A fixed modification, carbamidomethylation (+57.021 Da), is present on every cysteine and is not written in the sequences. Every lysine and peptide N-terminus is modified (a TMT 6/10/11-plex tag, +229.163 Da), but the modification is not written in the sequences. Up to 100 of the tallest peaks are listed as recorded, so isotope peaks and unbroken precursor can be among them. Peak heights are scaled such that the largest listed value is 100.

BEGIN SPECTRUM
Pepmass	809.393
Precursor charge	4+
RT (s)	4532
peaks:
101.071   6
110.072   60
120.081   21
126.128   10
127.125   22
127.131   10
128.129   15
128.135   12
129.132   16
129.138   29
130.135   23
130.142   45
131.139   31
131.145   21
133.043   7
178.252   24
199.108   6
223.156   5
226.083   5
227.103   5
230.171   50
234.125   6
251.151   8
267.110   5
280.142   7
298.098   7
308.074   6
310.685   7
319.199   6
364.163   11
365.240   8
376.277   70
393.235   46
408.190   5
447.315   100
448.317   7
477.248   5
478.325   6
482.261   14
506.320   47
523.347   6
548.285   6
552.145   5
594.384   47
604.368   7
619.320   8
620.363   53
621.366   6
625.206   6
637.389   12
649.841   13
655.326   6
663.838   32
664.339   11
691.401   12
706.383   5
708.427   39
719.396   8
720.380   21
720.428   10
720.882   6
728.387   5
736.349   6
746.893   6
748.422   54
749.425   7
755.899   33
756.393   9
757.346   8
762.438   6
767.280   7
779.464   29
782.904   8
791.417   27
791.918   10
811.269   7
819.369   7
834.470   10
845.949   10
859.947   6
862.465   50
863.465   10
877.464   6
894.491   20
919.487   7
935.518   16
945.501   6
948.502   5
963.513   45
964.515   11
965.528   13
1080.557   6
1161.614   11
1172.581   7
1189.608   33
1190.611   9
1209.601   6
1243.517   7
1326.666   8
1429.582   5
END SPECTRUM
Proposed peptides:
#1 YLNQNTPEHLAAHCM[Oxidation]EDADANFAK | 99%
PTMs: oxidation on M15 | Share of listed intensity explained: 89% | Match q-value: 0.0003 | From protein: 3-isopropylmalate dehydratase small subunit (leuD, B8FUA0) | Protein positions: 21-44 | Taxon: Desulfitobacterium hafniense
Peak annotations:
376.277: y1
447.315: y2
594.384: y3
708.427: y4
779.464: y5
894.491: y6
965.528: y7
1080.557: y8
1209.601: y9
393.235: b1
506.320: b2
620.363: b3
748.422: b4
862.465: b5
963.513: b6
1189.608: b8
1326.666: b9
663.838: b9²⁺
720.380: b10²⁺
755.899: b11²⁺
791.417: b12²⁺
859.947: b13²⁺
757.346: b17³⁺
819.369: b19³⁺
691.401: y4-NH3
762.438: y5-NH3
877.464: y6-NH3
948.502: y7-NH3
945.501: b6-H2O
1172.581: b8-NH3
655.326: b9-NH3²⁺
746.893: b11-H2O²⁺
782.904: b12-NH3²⁺
365.240: a1
478.325: a2
720.428: a4
834.470: a5
935.518: a6
1161.614: a8
199.108: internal TP
223.156: internal HL-CO
227.103: internal PE
251.151: internal HL
267.110: internal EH
280.142: internal AAH
298.098: internal HC
308.074: internal CM[Oxidation]
364.163: internal PEH
477.248: internal PEHL
548.285: internal PEHLA
552.145: internal CM[Oxidation]ED
619.320: internal PEHLAA
101.071: Imm-Q
110.072: Imm-H
120.081: Imm-F
133.043: Imm-C(cam)
230.171: whole tag
126.128: reporter ion
127.125: reporter ion
127.131: reporter ion
128.129: reporter ion
128.135: reporter ion
129.132: reporter ion
129.138: reporter ion
130.135: reporter ion
130.142: reporter ion
131.139: reporter ion
131.145: reporter ion
448.317: y2 isotope
621.366: b3 isotope
664.339: b9²⁺ isotope
720.882: b10²⁺ isotope
749.425: b4 isotope
791.918: b12²⁺ isotope
863.465: b5 isotope
964.515: b6 isotope
1190.611: b8 isotope

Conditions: In terms of species, the sample is from Desulfitobacterium hafniense DCB-2. Experimental condition: strain: DCB-2; material: cells; extract: OFF-Gel peptide fraction; fraction: 03. Digestion protease: trypsin. Instrument = Orbitrap Fusion Lumos; fragmentation = HCD.